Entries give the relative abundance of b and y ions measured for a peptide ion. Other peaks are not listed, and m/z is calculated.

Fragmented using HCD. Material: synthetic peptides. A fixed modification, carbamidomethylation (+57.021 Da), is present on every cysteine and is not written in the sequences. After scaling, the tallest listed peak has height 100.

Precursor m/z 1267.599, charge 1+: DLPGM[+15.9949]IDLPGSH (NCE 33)
* 156.077 [15] y1
* 229.118 [1] b2
* 243.109 [7] y2
* 300.130 [5] y3
* 326.171 [1] b3
* 383.193 [3] b4
* 397.183 [100] y4
* 510.267 [24] y5
* 530.228 [32] b5
* 625.294 [10] y6
* 643.312 [8] b6
* 738.378 [4] y7
* 758.339 [6] b7
* 871.423 [4] b8
* 885.413 [1] y8
* 942.435 [1] y9
* 1039.488 [8] y10
* 1152.572 [1] y11

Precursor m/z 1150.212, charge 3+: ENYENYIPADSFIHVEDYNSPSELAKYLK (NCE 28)
* 147.113 [3] y1
* 244.093 [26] b2
* 260.197 [2] y2
* 407.156 [28] b3
* 423.260 [11] y3
* 524.805 [1] y9++
* 536.199 [6] b4
* 551.355 [8] y4
* 622.392 [7] y5
* 650.242 [5] b5
* 735.476 [4] y6
* 813.305 [18] b6
* 926.389 [4] b7
* 946.973 [7] y16++
* 1003.515 [4] y17++
* 1048.604 [12] y9
* 1077.049 [2] y18++
* 1120.565 [12] y19++
* 1135.636 [6] y10
* 1178.079 [3] y20++
* 1213.597 [2] y21++
* 1249.679 [4] y11
* 1262.124 [100] y22++
* 1318.666 [18] y23++
* 1400.197 [5] y24++
* 1412.742 [10] y12
* 1457.219 [5] y25++
* 1513.688 [2] b26++
* 1521.740 [2] y26++
* 1527.769 [4] y13
* 1603.272 [1] y27++
* 1656.812 [11] y14
* 1755.880 [6] y15
* 1892.939 [8] y16

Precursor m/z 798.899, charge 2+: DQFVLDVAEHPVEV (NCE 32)
* 118.086 [1] y1
* 244.093 [100] b2
* 346.197 [1] y3
* 391.161 [58] b3
* 443.250 [14] y4
* 490.230 [13] b4
* 580.309 [11] y5
* 603.314 [2] b5
* 709.352 [4] y6
* 718.341 [2] b6
* 780.389 [13] y7
* 879.457 [10] y8
* 994.484 [19] y9
* 1107.568 [33] y10
* 1206.636 [14] y11
* 1353.705 [8] y12